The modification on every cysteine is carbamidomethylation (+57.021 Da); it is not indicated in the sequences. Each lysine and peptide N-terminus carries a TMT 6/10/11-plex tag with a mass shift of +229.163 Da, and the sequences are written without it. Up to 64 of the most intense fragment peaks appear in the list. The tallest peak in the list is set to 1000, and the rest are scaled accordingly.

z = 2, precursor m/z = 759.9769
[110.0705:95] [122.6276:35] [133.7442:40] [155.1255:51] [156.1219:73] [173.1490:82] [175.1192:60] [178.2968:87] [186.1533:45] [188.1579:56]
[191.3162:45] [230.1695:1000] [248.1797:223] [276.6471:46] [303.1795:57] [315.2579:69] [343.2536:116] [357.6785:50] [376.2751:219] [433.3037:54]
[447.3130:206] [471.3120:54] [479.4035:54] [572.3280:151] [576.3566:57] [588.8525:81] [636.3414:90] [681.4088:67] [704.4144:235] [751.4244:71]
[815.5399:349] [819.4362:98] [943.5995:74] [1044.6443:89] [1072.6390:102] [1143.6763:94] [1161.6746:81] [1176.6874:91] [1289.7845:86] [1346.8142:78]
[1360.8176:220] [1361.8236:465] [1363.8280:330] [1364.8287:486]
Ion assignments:
376.28 → y1 +K
447.31 → y2 +A
576.36 → y3 +E
704.41 → y4 +Q
819.44 → y5 +D
1176.69 → y6 +K
588.85 → y6(2+)
343.25 → b1 +L
815.54 → b3 +KD
943.60 → b4 +Q
1072.64 → b5 +E
1143.68 → b6 +A
315.26 → a1
1044.64 → a5
230.17 → intact tag
ID: LKDQEAK (0.99)
Modified residues: only the fixed ones
Chemical formula: C59[13C]12H122N13[15N]3O19
Theoretical neutral mass: 1517.9386 Da
Precursor mass error: +0.4 ppm
Intensity explained: 46%
Neutral mass: 1517.939 Da

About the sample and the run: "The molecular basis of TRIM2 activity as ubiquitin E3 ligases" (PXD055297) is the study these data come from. The study's record names Homo sapiens and Mus musculus. Sample conditions: method: TMT isobaric labelling, high pH reversed-phase fractionation, nanoLC-MS/MS DDA; fraction: fraction 3. enzyme=trypsin. Tandem mass spectra were obtained by HCD.